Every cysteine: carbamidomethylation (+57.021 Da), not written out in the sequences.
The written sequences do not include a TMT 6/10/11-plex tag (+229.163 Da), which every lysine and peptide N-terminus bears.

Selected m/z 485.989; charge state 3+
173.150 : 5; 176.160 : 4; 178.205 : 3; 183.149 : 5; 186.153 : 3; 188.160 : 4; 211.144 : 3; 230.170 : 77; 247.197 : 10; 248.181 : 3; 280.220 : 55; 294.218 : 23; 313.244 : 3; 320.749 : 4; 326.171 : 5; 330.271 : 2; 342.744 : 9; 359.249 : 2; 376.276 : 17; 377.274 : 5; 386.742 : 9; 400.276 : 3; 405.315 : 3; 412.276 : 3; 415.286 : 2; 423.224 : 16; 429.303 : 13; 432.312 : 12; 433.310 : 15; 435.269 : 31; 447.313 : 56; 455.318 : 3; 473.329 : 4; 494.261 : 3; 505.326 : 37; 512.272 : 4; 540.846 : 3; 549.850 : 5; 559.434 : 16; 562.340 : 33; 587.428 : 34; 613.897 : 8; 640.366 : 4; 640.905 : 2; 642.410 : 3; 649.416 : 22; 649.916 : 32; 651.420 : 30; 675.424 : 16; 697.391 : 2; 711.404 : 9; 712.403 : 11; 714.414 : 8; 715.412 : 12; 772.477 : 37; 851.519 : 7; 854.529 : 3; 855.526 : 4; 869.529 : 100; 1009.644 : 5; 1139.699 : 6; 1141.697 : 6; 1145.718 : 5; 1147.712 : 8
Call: KPPLDAK, probability 0.99
Modified residues: only the fixed ones
Calculated monoisotopic mass: 1454.9429 Da
Intensity explained: 63%
Backbone bonds with an ion: 6 of 6
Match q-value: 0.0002
Observed mass: 1454.945 Da
Order not shown by the fragments: none
Peak labels:
mz,ion
183.15,int(PL-28)
211.14,int(PL)
230.17,cleaved tag
294.22,b1^2
326.17,int(PLD)
342.74,b2^2
359.25,y1-17
376.28,y1
386.74,y5^2
423.22,int(PPLD)
429.30,y2-18
435.27,y6^2
447.31,y2
494.26,int(PPLDA)
505.33,b5^2
540.85,b6^2
559.43,a1
562.34,y3
587.43,b1
675.42,y4
772.48,y5
851.52,y6-18
869.53,y6
1009.64,b5

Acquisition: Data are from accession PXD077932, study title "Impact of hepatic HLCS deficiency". The specimen is from Mus musculus. The proteins were cleaved with trypsin. MS2 spectra: HCD, acquired on Orbitrap Fusion Lumos.